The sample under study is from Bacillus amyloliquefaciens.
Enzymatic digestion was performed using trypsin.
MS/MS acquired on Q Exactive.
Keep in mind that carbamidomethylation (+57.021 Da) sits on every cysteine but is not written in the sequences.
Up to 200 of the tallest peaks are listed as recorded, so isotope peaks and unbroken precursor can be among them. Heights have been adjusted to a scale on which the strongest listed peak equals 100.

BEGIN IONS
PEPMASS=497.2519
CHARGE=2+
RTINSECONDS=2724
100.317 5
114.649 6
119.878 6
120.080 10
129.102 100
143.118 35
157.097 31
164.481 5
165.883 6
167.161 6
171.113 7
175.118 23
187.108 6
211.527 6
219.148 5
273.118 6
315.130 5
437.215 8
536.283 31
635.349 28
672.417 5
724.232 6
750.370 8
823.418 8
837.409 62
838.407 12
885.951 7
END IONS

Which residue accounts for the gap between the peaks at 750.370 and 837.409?
With a residue mass of 87.032, serine (S) matches the gap of 87.039.

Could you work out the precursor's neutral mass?
The expression (m/z − 1.00728) × 2 evaluates to 992.489 Da.

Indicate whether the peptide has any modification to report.
None to report.

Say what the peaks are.
175.118 -> y1 +R | 437.215 -> y3 +FD | 536.283 -> y4 +V | 635.349 -> y5 +V | 750.370 -> y6 +D | 837.409 -> y7 +S | 157.097 -> b2 +GV | 273.118 -> y2-NH3 | 129.102 -> a2 | 187.108 -> int(VS) | 120.080 -> F immonium | 838.407 -> y7 13C

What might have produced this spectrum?
GVSDVVFDR [0.99]